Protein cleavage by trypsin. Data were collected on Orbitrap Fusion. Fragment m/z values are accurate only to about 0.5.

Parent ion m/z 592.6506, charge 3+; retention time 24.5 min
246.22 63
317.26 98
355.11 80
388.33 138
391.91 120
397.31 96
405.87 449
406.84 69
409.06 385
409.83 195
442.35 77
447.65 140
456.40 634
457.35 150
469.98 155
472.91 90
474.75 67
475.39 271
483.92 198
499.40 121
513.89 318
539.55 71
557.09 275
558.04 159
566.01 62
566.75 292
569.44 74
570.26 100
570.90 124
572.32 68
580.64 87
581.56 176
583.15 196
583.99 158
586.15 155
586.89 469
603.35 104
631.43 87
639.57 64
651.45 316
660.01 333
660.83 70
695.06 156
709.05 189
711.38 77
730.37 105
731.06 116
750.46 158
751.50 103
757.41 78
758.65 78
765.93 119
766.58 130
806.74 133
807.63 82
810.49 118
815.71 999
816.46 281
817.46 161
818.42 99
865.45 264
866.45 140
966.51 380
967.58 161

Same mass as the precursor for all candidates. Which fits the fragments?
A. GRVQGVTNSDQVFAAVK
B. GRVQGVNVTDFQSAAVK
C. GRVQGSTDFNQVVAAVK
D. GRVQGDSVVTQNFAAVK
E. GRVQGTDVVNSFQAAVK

GRVQGVNVTDFQSAAVK, listed as B.

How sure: 99%
Peak assignments: 246.22: y2, 317.26: y3, 388.33: y4, 405.87: b8^2+, 456.40: b9^2+, 474.75: y9-18^2+, 475.39: y5, 483.92: y9^2+, 513.89: b10^2+, 569.44: a6, 586.89: p-18^3+, 603.35: y6, 651.45: b12^2+, 695.06: b13^2+, 711.38: b7, 730.37: b14^2+, 750.46: y7, 765.93: b15^2+, 810.49: b8, 815.71: b16^2+, 865.45: y8, 866.45: y8 M+1, 966.51: y9, 967.58: y9 M+1